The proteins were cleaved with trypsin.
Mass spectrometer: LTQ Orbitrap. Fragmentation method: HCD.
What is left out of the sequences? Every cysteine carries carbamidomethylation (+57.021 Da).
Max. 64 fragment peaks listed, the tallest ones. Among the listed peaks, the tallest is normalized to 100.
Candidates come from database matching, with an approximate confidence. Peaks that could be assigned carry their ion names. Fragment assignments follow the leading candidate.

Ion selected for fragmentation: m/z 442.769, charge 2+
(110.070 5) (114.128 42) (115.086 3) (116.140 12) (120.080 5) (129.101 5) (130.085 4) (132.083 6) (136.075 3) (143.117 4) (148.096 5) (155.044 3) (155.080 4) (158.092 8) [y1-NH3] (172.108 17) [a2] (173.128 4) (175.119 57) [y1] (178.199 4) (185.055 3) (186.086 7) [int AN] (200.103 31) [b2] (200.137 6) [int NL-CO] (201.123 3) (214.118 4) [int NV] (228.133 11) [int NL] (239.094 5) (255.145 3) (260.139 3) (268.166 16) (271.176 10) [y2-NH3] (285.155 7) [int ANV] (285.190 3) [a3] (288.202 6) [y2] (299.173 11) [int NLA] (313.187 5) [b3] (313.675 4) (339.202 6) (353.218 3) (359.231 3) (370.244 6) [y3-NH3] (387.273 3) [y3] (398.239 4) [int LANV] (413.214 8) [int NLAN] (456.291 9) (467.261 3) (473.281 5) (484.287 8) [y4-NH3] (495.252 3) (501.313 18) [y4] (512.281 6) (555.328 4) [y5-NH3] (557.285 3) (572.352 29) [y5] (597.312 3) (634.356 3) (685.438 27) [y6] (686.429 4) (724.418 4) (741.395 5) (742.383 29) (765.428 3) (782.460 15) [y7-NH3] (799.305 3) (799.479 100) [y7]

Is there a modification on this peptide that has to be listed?
Yes, as follows: dimethylation on the N-terminus.

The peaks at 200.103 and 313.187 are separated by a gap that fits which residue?
They sit 113.084 apart, and that matches leucine or isoleucine (L/I) (residue mass 113.084).

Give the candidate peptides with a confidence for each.
[Dimethyl]-GNLANVIR (prob. 0.90)

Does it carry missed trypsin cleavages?
Missed cleavages: none.

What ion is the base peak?
Ion: y7. m/z: 799.479. Corresponds to the last 7 residues (NLANVIR), charge 1+.

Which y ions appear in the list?
y1, y2, y3, y4, y5, y6 and y7.